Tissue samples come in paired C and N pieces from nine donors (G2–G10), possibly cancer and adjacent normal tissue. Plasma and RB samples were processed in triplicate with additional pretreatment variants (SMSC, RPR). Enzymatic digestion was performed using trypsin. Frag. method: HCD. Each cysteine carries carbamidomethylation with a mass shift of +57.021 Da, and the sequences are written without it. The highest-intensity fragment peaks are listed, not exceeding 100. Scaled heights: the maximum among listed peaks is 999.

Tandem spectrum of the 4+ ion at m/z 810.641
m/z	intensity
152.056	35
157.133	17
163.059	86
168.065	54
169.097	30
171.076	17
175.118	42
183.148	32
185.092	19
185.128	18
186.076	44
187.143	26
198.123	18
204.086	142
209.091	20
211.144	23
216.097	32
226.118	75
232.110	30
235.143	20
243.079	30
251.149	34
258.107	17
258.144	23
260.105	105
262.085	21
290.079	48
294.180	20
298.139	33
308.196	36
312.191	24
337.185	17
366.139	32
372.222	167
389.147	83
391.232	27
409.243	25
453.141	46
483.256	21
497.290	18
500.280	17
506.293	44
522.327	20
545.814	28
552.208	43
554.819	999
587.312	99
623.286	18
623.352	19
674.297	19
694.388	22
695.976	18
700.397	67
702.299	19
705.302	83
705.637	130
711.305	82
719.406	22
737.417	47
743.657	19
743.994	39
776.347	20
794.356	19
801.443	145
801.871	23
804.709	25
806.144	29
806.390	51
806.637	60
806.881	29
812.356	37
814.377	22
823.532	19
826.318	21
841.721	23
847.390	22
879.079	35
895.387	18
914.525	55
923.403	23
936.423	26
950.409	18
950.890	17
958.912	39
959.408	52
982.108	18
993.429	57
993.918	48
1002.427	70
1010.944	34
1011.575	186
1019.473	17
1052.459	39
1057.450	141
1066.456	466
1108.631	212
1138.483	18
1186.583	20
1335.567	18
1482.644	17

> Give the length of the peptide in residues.
29 amino acid residues.

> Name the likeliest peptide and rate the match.
VCEYVGTLEHNHFSDGASQPPLTISQPQK 99%

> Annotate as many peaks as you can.
ion	m/z
y_3	372.222
y_4	500.280
y_5	587.312
y_6	700.397
y_7	801.443
y_8	914.525
y_9	1011.575
y_9²⁺	506.293
y_10	1108.631
y_10²⁺	554.819
b_2	260.105
b_3	389.147
b_4	552.208
b_17²⁺	958.912
b_18²⁺	1002.427
b_19²⁺	1066.456
b_19³⁺	711.305
b_20³⁺	743.657
b_23³⁺	847.390
y_2-NH3	258.144
y_4-NH3	483.256
y_9-H2O²⁺	497.290
y_10-H2O²⁺	545.814
b_18-H2O²⁺	993.429
b_18-NH3²⁺	993.918
b_19-H2O²⁺	1057.450
a_2	232.110
internal PL-CO	183.148
internal QP-CO	198.123
internal PL	211.144
internal SQ	216.097
internal QP	226.118
internal CE-CO	262.085
internal CE	290.079
internal PLT-H2O	294.180
internal PPL	308.196
internal PLT	312.191
internal PPLT	409.243
internal CEY	453.141
internal PPLTI	522.327
b_20³⁺ iso1	743.994
b_17²⁺ iso1	959.408

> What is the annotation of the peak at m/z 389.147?
Assignment for m/z 389.147: b_3, i.e. the first 3 residues (VCE), charge 1+.

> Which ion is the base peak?
At m/z 554.819: y_10²⁺, corresponding to the last 10 residues (PPLTISQPQK), charge 2+.

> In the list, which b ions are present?
b2, b3, b4, b17, b18, b19, b20 and b23.